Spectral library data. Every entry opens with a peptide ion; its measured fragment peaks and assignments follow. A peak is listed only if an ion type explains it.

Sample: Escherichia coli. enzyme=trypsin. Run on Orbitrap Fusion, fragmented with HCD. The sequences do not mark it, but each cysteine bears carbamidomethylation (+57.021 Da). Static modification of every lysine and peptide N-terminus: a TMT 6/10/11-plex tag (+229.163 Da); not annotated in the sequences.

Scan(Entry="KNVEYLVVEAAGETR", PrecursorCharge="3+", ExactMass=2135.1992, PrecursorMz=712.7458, mz=[546.83, 465.30, 603.37, 653.41, 652.91, 832.41, 276.17, 733.35, 604.30, 931.48, 767.47, 702.94, 702.44, 351.24, 1045.57, 1044.57, 766.96, 175.12, 533.27, 400.78, 1208.63, 1092.66, 1207.63, 1337.68, 802.98, 1336.67, 929.59, 707.07, 259.14, 802.48, 701.48, 294.22, 462.23, 715.33, 158.09, 136.08], i=[100, 99, 92, 54, 50, 43, 39, 34, 31, 25, 25, 21, 19, 19, 14, 14, 13, 12, 11, 11, 11, 10, 10, 9, 8, 8, 7, 7, 7, 6, 5, 5, 5, 4, 4, 4], assignment=["b5 2+", "b4 2+", "b6 2+", "b7 2+ isotope", "b7 2+", "y8", "y2", "y7", "y6", "y9", "b9 2+ isotope", "b8 2+ isotope", "b8 2+", "b2 2+", "y10 isotope", "y10", "b9 2+", "y1", "y5", "b3 2+", "y11 isotope", "b5", "y11", "y12 isotope", "b10 2+ isotope", "y12", "b4", "precursor-NH3 3+", "y2-NH3", "b10 2+", "b2", "b1 2+", "y4", "y7-H2O", "y1-NH3", "Y immonium"])
Conf.: confident, 99%

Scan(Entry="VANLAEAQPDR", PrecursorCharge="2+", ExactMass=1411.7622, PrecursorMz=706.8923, mz=[175.12, 1084.54, 827.49, 329.24, 370.17, 586.29, 514.32, 627.41, 698.45, 898.52, 1026.58, 400.28, 387.20, 1013.50, 786.37, 698.38, 899.46, 1238.66, 273.12, 799.49, 715.34, 998.59, 213.09, 158.09, 697.89, 486.33, 996.47, 299.17, 515.26, 372.29, 498.23, 201.09, 370.21, 870.53], i=[100, 82, 67, 59, 56, 54, 53, 49, 42, 42, 37, 31, 29, 28, 24, 24, 16, 16, 12, 11, 10, 9, 8, 8, 8, 7, 7, 6, 6, 6, 5, 5, 4, 4], assignment=["y1", "y10", "b6", "b1", "y3-NH3", "y5", "b3", "b4", "b5", "b7", "b8", "b2", "y3", "y9", "y7", "precursor-NH3 2+", "y8", "b10", "y2-NH3", "a6", "y6", "a8", "int(PD)", "y1-NH3", "precursor-H2O 2+", "a3", "y9-NH3", "int(ANL)", "y4", "a2", "y4-NH3", "int(AE)", "int(ANLA)", "a7"])
Conf.: confident, 99%

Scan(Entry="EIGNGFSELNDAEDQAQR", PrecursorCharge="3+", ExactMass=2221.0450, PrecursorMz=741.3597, mz=[700.39, 1063.53, 1046.45, 120.08, 817.38, 502.27, 847.46, 932.41, 746.34, 617.30, 175.12, 643.37, 916.48, 934.49, 1029.42, 217.08, 1035.53, 1159.53, 374.21, 303.18, 199.07, 1045.52, 485.25, 230.08, 1375.60, 286.15, 1142.51, 830.43, 343.16], i=[100, 56, 56, 55, 54, 52, 42, 36, 34, 33, 33, 30, 28, 25, 17, 14, 14, 13, 12, 12, 11, 10, 10, 9, 9, 8, 6, 6, 6], assignment=["b5", "b8", "y9", "F immonium", "y7", "y4", "b6", "y8", "y6", "y5", "y1", "b4", "b7-H2O", "b7", "y9-NH3", "int(SE)", "a8", "y10", "y3", "y2", "int(SE-H2O)", "b8-H2O", "y4-NH3", "int(ND)", "y12", "y2-NH3", "y10-NH3", "b6-NH3", "int(LND)"])
Conf.: confident, 99%